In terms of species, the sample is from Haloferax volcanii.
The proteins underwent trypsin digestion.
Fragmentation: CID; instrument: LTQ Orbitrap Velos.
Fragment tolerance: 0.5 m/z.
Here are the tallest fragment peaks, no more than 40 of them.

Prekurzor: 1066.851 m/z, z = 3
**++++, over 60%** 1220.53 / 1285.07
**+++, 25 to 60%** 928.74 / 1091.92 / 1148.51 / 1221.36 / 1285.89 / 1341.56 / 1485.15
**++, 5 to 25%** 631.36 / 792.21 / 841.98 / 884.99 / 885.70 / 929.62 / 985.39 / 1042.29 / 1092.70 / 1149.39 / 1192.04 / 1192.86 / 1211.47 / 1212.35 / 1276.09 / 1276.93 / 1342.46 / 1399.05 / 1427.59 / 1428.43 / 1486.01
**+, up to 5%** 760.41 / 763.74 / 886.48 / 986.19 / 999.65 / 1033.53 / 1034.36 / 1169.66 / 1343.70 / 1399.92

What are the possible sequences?
#1 MVDGDIEGSIVNISSVGAERPFSGQGAYGASK - 99%

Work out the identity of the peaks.
1220.53: y_25++
1285.07: y_26++
1091.92: y_22++
928.74: y_19++
1485.15: y_30++
1148.51: y_23++
1341.56: y_27++
1192.04: y_24++
1276.09: y_26-NH3++ or y_26-H2O++
792.21: y_16++
1427.59: y_29++
985.39: y_20++
1399.05: y_28++
1042.29: y_21++
884.99: y_18++
631.36: b_6
1169.66: y_12
760.41: b_7